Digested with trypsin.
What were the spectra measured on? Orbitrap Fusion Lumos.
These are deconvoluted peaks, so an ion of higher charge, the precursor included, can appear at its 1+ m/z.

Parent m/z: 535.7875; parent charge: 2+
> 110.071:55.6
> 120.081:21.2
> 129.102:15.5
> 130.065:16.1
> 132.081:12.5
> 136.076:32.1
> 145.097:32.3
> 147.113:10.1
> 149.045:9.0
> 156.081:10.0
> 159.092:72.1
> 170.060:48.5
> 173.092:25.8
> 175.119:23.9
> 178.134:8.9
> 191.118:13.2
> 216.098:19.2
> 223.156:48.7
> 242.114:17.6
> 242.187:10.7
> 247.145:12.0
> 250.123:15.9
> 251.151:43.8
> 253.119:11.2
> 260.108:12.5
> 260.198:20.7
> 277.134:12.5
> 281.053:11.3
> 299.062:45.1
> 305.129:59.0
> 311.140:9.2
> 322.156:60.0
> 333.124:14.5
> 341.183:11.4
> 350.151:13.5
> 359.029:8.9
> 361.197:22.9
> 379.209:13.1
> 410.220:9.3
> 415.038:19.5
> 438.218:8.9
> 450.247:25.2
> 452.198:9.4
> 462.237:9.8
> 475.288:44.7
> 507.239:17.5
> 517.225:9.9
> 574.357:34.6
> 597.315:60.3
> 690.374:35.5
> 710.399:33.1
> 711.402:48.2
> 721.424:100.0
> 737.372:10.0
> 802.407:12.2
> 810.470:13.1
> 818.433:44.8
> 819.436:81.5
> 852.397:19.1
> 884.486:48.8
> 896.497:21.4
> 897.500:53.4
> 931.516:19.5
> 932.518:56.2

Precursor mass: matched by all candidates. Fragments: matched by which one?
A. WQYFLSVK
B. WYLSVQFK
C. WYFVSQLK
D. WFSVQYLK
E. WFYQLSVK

Best fit: C
Matched b and y ions by option: 2 for A, 4 for B, 7 for C, 3 for D and 3 for E.

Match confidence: firm
Annotation: imm. F (120.081), y1-18 (129.102), imm. Y (136.076), y1 (147.113), imm. W (159.092), y2-18 (242.187), y2 (260.198), a2 (322.156), b2 (350.151), internal FVSQ (462.237), y4 (475.288), y5 (574.357), y6 (721.424), y7 (884.486)